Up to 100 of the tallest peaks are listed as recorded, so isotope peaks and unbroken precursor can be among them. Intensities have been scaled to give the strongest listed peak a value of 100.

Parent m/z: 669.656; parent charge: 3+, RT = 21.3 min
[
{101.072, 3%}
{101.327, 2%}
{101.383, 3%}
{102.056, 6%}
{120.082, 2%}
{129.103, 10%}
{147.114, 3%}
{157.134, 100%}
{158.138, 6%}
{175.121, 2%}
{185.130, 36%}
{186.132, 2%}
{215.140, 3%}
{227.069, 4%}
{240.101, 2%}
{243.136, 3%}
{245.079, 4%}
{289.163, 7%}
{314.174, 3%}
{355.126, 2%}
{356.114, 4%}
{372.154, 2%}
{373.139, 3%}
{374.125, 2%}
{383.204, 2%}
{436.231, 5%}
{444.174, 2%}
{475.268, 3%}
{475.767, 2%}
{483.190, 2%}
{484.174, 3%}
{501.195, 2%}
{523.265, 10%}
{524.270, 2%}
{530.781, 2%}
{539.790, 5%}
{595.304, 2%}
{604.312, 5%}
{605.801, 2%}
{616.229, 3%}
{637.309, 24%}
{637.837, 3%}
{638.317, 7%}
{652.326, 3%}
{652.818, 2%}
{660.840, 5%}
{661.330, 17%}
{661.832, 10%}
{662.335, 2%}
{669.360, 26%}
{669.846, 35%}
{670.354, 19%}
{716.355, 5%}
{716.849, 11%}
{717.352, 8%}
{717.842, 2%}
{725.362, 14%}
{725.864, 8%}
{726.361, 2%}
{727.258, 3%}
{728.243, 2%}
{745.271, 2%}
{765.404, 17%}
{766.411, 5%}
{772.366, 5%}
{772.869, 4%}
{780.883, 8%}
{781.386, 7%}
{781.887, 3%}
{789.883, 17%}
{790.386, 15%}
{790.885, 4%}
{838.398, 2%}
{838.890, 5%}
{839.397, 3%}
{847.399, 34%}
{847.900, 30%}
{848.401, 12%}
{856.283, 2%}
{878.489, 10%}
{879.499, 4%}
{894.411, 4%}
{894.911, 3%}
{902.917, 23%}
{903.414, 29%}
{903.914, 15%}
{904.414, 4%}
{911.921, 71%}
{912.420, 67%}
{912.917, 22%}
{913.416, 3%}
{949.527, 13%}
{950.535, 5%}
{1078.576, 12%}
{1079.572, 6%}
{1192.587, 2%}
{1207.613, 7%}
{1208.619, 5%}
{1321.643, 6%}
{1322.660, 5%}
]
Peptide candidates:
1. AIEDEQNEEALKNSFGGR: 99%
Chemical formula: C83H131N25O33
Calculated monoisotopic mass: 2005.9341 Da
Intensity explained: 84%
From protein: Ferrous iron transport protein B (feoB, A0A4P6HNW3)
Order not shown by the fragments: A1-I2
Marked peaks: 175.121 is y1, 289.163 is y3, 436.231 is y4, 523.265 is y5, 637.309 is y6, 765.404 is y7, 383.204 is y7++, 878.489 is y8, 949.527 is y9, 475.268 is y9++, 1078.576 is y10, 539.790 is y10++, 1207.613 is y11, 604.312 is y11++, 1321.643 is y12, 661.330 is y12++, 725.362 is y13++, 789.883 is y14++, 847.399 is y15++, 911.921 is y16++, 185.130 is b2, 314.174 is b3, 530.781 is y10-H2O++, 595.304 is y11-H2O++, 652.326 is y12-H2O++, 652.818 is y12-NH3++, 716.355 is y13-H2O++, 716.849 is y13-NH3++, 780.883 is y14-H2O++, 838.398 is y15-H2O++, 838.890 is y15-NH3++, 902.917 is y16-H2O++, 903.414 is y16-NH3++, 157.134 is a2, 215.140 is int(IE-CO), 227.069 is int(ED-H2O), 243.136 is int(IE), 245.079 is int(ED), 355.126 is int(DEQ-H2O), 372.154 is int(EQN), 373.139 is int(DEQ), 444.174 is int(NEEA), 501.195 is int(EQNE), 101.072 is immonium Q, 102.056 is immonium E, 120.082 is immonium F, 158.138 is a2 13C, 186.132 is b2 13C, 475.767 is y9++ 13C, 524.270 is y5 13C, 638.317 is y6 13C, 661.832 is y12++ 13C, 662.335 is y12++ 13C2, 717.352 is y13-NH3++ 13C, 725.864 is y13++ 13C, 726.361 is y13++ 13C2, 766.411 is y7 13C, 781.386 is y14-H2O++ 13C, 781.887 is y14-H2O++ 13C2, 790.386 is y14++ 13C, 790.885 is y14++ 13C2, 839.397 is y15-NH3++ 13C, 847.900 is y15++ 13C, 848.401 is y15++ 13C2, 879.499 is y8 13C, 903.914 is y16-NH3++ 13C, 904.414 is y16-NH3++ 13C2, 912.420 is y16++ 13C, 912.917 is y16++ 13C2, 913.416 is y16++ 13C3, 950.535 is y9 13C, 1079.572 is y10 13C, 1208.619 is y11 13C

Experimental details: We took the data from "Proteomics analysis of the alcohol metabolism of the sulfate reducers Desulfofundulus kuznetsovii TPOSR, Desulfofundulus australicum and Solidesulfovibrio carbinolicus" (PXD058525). Recorded for this sample: material: cells; genotype: wild type; treatment: electron donor: ethanol; dose: 20 mM; medium: sulfate basal medium with cobalt and vitamin B12; time: mid-exponential phase. The proteins were cleaved with trypsin. The instrument was Orbitrap Exploris 480, and the fragmentation method was HCD.